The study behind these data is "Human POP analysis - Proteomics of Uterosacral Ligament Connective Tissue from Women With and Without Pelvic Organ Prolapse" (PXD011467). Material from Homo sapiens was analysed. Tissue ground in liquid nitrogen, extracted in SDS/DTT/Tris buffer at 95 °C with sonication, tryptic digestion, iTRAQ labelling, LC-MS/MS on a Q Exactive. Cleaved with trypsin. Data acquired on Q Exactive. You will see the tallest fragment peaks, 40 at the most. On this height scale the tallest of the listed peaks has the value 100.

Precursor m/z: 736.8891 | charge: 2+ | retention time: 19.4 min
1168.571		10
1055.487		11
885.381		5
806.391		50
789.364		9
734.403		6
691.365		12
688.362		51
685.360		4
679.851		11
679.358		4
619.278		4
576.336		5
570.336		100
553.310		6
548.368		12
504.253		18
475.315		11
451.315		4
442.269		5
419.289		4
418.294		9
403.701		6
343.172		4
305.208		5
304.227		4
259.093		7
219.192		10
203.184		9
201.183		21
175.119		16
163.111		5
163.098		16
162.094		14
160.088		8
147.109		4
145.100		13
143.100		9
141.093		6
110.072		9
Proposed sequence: [iTRAQ8plex]-LGIHEDSQNR, very strong
Mods: an iTRAQ 8-plex tag on the N-terminus; Elemental formula: C54[13C]7H101N20[15N]O21; Calculated monoisotopic mass: 1471.7686 Da; Mass error: -3.4 ppm; Bonds covered: 6 of 9; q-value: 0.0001; Source protein: Heat shock protein HSP 90-alpha (HSP90AA1, P07900); Position in protein: 447-456
Peak labels: 110.072 is imm(H), 175.119 is y1, 418.294 is b1, 475.315 is b2, 504.253 is y4, 619.278 is y5, 885.381 is y7, 1055.487 is y9